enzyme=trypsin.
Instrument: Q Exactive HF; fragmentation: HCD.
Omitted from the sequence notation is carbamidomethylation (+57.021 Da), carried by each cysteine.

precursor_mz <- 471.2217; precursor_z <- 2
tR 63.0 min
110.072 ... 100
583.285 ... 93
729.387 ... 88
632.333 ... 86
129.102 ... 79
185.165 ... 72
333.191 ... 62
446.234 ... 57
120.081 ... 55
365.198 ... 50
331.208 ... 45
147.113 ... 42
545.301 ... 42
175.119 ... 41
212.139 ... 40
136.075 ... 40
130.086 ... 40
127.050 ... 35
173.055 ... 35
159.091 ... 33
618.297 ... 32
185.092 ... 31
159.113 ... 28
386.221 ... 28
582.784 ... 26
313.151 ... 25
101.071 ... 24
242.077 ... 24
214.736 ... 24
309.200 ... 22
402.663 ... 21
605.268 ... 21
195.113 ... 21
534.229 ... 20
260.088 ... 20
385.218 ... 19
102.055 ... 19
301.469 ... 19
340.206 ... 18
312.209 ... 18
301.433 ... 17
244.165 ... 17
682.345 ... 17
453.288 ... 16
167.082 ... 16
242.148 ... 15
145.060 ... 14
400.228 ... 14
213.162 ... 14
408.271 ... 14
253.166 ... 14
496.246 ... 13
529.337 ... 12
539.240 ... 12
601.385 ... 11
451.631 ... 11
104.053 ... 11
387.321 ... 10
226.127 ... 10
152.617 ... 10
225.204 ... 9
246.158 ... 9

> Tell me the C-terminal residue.
It is lysine (K).

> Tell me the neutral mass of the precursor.
Taking the proton mass 1.00728 off the m/z and then multiplying by 2 gives 940.429 Da.

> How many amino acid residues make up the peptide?
8 amino acid residues.

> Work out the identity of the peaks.
y1-H2O	129.102
y1-NH3	130.086
immonium Y	136.075
a2	145.060
y1	147.113
immonium W	159.091
b2	173.055
b3-H2O	242.077
b3	260.088
y2	333.191
y4	583.285

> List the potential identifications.
GDSVSYWK [firm]

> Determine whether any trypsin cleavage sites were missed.
No, none.

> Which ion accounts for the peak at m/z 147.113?
m/z 147.113, ion y1, the last residue (K), charge 1+.

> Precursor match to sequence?
That is an error of -0.2 ppm, since the calculated m/z is 471.2218.